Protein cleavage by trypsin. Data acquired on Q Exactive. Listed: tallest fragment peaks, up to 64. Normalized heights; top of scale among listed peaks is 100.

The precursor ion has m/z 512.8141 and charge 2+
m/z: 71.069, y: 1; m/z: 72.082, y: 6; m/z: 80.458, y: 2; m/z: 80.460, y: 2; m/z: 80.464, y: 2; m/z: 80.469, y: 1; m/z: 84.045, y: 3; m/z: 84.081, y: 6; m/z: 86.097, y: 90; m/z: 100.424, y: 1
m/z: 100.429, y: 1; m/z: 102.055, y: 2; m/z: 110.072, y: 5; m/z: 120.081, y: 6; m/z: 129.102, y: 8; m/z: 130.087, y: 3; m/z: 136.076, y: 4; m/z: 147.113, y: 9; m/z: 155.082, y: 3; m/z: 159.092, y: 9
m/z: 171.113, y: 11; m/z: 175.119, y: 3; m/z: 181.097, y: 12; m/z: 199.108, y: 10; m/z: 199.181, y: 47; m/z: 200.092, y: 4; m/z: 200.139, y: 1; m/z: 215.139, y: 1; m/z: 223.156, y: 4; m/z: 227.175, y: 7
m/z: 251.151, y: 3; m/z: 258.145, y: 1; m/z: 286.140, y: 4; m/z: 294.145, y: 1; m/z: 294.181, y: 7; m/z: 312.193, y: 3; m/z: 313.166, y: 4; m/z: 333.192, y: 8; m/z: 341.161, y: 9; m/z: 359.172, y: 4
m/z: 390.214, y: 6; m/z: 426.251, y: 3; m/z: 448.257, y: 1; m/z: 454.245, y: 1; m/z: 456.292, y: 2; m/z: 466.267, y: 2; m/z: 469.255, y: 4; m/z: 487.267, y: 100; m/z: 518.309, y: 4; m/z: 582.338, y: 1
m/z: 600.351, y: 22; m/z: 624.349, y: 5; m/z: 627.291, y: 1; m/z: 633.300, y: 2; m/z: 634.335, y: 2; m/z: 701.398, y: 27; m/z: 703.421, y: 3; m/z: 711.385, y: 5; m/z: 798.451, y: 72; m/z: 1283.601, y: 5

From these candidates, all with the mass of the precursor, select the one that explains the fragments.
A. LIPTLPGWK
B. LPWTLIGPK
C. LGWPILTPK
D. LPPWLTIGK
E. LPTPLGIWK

LIPTLPGWK, choice A. Matched ions (b and y): 8 for A, 1 for B, 3 for C, 1 for D and 3 for E.

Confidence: strong, 85%
Lower-ranked matches: LIPTIPGWK [very weak, 15%]
Peak annotations, taking the likeliest candidate: {"Imm-K-NH3": 84.081, "Imm-L/I": 86.097, "y1-H2O": 129.102, "y1-NH3": 130.087, "y1": 147.113, "internal PG": 155.082, "Imm-W": 159.092, "internal PT-CO": 171.113, "internal PT-H2O": 181.097, "internal PT": 199.108, "a2": 199.181, "internal TL": 215.139, "b2": 227.175, "internal IPT-H2O": 294.181, "internal IPT": 312.193, "y2": 333.192, "internal PGW": 341.161, "y3": 390.214, "internal LPGW": 454.245, "internal PTLPG": 466.267, "y4-H2O": 469.255, "y4": 487.267, "y5": 600.351, "y6": 701.398, "y7": 798.451}